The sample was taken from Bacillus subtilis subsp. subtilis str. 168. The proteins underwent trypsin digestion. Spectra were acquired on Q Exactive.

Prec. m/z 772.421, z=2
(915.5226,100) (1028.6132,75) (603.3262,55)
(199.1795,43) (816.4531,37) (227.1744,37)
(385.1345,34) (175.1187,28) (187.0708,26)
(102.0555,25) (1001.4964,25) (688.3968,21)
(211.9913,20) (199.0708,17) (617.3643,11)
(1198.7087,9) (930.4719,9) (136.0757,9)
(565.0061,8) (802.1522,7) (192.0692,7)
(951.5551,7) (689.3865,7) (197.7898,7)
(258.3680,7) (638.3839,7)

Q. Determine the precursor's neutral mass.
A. Neutral mass: 1542.827 Da; formula: (m/z − 1.00728) × 2.

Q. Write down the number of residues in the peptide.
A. It contains 14 residues.

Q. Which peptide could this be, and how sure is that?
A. ESEGLIVQATELVR (99%)

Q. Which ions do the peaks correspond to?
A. 102.0555 a1 | 175.1187 y1 | 187.0708 internal EG | 199.0708 b2-H2O | 199.1795 internal LI-CO | 227.1744 internal LI | 385.1345 b4-H2O | 617.3643 y5 | 688.3968 y6 | 816.4531 y7 | 915.5226 y8 | 1028.6132 y9 | 1198.7087 y11

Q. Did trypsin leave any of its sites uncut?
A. None present.

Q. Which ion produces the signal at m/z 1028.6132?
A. At m/z 1028.6132 the ion is y9, which denotes the last 9 residues (IVQATELVR), charge 1+.

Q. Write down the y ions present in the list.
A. y1, y5, y6, y7, y8, y9 and y11.

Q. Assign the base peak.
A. The peak at m/z 915.5226 is assigned to y8, which represents the last 8 residues (VQATELVR), charge 1+.